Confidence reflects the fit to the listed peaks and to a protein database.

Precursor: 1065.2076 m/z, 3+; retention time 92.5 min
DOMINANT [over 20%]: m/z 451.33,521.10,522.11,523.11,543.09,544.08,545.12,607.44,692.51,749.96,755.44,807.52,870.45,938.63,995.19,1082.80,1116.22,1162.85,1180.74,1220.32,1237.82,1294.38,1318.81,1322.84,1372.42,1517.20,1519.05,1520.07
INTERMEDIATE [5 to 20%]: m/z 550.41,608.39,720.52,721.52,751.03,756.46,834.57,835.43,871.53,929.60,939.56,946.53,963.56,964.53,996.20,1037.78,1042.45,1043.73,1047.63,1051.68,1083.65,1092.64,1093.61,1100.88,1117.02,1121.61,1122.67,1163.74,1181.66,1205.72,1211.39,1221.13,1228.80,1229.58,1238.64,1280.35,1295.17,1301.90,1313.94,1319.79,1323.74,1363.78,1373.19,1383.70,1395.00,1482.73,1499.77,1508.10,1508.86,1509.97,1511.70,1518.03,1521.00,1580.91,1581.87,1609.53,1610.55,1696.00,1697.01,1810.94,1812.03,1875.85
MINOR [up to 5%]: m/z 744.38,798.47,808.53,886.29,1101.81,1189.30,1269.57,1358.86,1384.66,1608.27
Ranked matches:
  [+304.2071]-TSFDDRLEDDDFDLIEENLGVK[+304.2071], probability 0.99
Precursor mass error: +1.6 ppm
Bond coverage: 15 of 21
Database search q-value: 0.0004
From protein: Transcription elongation factor SPT6 (SUPT6H, Q7KZ85)
Position in protein: 90-111
Organism: Homo sapiens
Observed mass: 3192.601 Da
What each peak is: y1 451.33; y2 550.41; y3 607.44; y3+i 608.39; b9^2 692.51; y4 720.52; y4+i 721.52; b10^2 749.96; b4 755.44; b4+i 756.46; b11-H2O^2 798.47; b11^2 807.52; y5 834.57; y5+i 835.43; b5 870.45; b5+i 871.53; b13-H2O^2 929.60; b13^2 938.63; y6-NH3 946.53; y6 or y14^2 963.56; b14^2 995.19; b15-H2O^2 1042.45; b15^2 1051.68; y7 1092.64; y7+i 1093.61; b16^2 1116.22; b7-H2O 1121.61; y17^2 1162.85; b17^2 1180.74; y8 1205.72; y18^2 1220.32; b18-H2O^2 1228.80; b18^2 1237.82; b19^2 1294.38; y9-NH3 1301.90; y9 1318.81; y9+i 1319.79; b20^2 1322.84; b21^2 1372.42; b9 1383.70; b9+i 1384.66; y21^2 1395.00; y11 1580.91; y11+i 1581.87; y12 1696.00; y12+i 1697.01; y13 1810.94; y13+i 1812.03; b13 1875.85

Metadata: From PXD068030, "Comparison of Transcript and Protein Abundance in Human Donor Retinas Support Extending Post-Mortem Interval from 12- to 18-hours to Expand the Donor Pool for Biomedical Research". This sample is of Homo sapiens origin. Recorded for this sample: material: retina (macular punch inferior to fovea); mixed in multiplex: post-mortem interval 12 h and 18 h, 7 donors; fraction: high pH fraction 20% acetonitrile. The digesting enzyme was trypsin. Acquired on Orbitrap Eclipse with CID. MS2 resolution: low (0.5 m/z tolerance).